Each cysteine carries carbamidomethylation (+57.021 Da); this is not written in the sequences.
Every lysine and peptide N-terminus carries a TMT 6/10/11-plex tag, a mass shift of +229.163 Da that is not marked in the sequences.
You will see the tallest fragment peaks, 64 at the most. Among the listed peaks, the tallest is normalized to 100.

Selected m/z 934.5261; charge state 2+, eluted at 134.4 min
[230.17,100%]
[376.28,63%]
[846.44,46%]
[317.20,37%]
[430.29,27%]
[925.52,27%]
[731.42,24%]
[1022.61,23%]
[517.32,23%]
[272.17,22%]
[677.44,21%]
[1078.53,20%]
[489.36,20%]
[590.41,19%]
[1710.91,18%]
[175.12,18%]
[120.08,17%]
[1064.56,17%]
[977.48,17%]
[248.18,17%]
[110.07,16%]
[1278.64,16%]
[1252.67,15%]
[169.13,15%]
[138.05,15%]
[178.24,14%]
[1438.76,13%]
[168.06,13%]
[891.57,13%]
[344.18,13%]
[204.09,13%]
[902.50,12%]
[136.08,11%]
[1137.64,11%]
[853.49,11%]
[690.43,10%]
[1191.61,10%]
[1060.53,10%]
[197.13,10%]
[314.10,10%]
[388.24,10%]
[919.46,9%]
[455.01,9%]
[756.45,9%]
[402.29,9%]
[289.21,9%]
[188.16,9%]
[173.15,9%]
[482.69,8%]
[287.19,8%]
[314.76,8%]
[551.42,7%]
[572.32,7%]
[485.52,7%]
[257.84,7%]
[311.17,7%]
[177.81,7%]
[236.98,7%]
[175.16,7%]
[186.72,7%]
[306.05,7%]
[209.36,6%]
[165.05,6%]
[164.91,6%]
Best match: SLSVDDMTLSTLK
How sure: 0.99
Modifications: only the fixed ones | Molecular formula: C75[13C]8H144N16[15N]2O27S | Monoisotopic mass: 1867.0378 Da | Explained intensity: 57% | Backbone bonds with an ion: 12 of 12 | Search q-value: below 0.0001 | Organism: Felis catus
Fragment ions: cleaved tag 230.17, a(1) 289.21, b(1) 317.20, y(1) 376.28, a(2) 402.29, b(2) 430.29, y(2) 489.36, b(3) 517.32, y(3) 590.41, y(4) 677.44, b(5) 731.42, b(6) 846.44, y(6) 891.57, precursor-H2O²⁺ 925.52, b(7) 977.48, y(7) 1022.61, b(8)-H2O 1060.53, b(8) 1078.53, y(8) 1137.64, b(9) 1191.61, y(9) 1252.67, b(10) 1278.64, y(11) 1438.76

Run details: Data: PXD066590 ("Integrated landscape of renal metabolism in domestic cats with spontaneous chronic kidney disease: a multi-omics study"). Derived from Felis catus. Conditions of this sample: material: kidney cortex. The protein sample was treated with trypsin for digestion. Tandem mass spectra were obtained on Orbitrap Fusion Lumos.